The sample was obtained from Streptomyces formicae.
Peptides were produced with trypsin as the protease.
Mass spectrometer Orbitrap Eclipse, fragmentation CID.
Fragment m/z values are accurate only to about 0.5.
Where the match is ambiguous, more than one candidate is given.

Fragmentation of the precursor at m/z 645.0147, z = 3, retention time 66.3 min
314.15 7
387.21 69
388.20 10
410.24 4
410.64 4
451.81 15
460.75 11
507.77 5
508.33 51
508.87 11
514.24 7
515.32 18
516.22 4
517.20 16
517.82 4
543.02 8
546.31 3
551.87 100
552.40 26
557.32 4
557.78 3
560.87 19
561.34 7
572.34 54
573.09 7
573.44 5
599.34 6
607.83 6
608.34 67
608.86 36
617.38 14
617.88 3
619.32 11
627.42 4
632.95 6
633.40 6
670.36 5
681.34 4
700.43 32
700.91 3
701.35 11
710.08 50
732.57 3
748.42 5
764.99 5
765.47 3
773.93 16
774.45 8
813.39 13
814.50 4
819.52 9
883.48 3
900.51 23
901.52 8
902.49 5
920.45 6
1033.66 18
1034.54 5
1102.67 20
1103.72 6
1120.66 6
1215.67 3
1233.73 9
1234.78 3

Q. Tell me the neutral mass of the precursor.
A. Neutral mass: 1932.022 Da; formula: (m/z − 1.00728) × 3.

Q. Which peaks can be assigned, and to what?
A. [(387.21, "y(3)"), (515.32, "y(4)"), (572.34, "y(5)"), (700.43, "y(6)"), (813.39, "y(7)"), (900.51, "y(8)"), (557.78, "y(10)^2"), (748.42, "b(5)"), (819.52, "b(6)"), (920.45, "b(7)"), (1033.66, "b(8)"), (517.20, "b(8)^2"), (1120.66, "b(9)"), (560.87, "b(9)^2"), (1233.73, "b(10)"), (710.08, "b(12)^2"), (773.93, "b(13)^2"), (883.48, "y(8)-NH3"), (508.33, "b(8)-H2O^2"), (1102.67, "b(9)-H2O"), (551.87, "b(9)-H2O^2"), (608.34, "b(10)-H2O^2"), (700.91, "b(12)-H2O^2"), (764.99, "b(13)-H2O^2"), (617.38, "b(4)-H2O or b(10)^2"), (388.20, "y(3) M+1"), (516.22, "y(4) M+1"), (814.50, "y(7) M+1"), (901.52, "y(8) M+1"), (1034.54, "b(8) M+1"), (1103.72, "b(9)-H2O M+1"), (1234.78, "b(10) M+1")]

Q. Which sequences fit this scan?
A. [+304.2071]-ADGSLATLSIQGQPDR 0.99

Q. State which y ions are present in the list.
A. y3, y4, y5, y6, y7, y8 and y10.

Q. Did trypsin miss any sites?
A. Missed cleavages: none.

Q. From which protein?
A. OpcA, an allosteric effector of glucose-6-phosphate dehydrogenase, actinobacterial (KY5_1862, A0A291Q515), residues 254 to 269.